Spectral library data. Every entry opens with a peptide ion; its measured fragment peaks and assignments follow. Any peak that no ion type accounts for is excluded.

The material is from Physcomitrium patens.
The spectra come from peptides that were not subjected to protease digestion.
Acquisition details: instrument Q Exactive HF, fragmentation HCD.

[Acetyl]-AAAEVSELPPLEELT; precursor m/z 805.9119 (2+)
143.081	2	int(AA)
185.092	17	b2
201.087	10	int(AE)
211.144	2	int(LP)
215.139	4	y2-H2O
228.134	5	a3
233.150	7	y2
256.129	46	b3
259.093	2	int(EE)
272.124	10	int(AAE)
298.140	3	int(EVS-H2O)
308.197	7	int(LPP)
316.150	2	int(EVS)
340.187	3	int(ELP)
357.178	2	a4
371.193	2	int(AAEV)
372.177	3	int(LEE)
385.172	98	b4
437.240	19	int(ELPP)
456.245	2	a5
469.229	4	int(PLEE)
484.240	64	b5
553.262	21	b6-H2O
566.282	42	int(PPLEE)
571.272	7	b6
582.314	3	int(PLEEL)
679.366	33	int(PPLEEL)
682.304	22	b7-H2O
700.314	3	b7
701.370	3	y6
780.413	14	y7-H2O
798.424	100	y7
813.399	4	b8
893.498	2	y8-H2O
911.508	5	y8
1109.572	2	y10-H2O
How sure: firm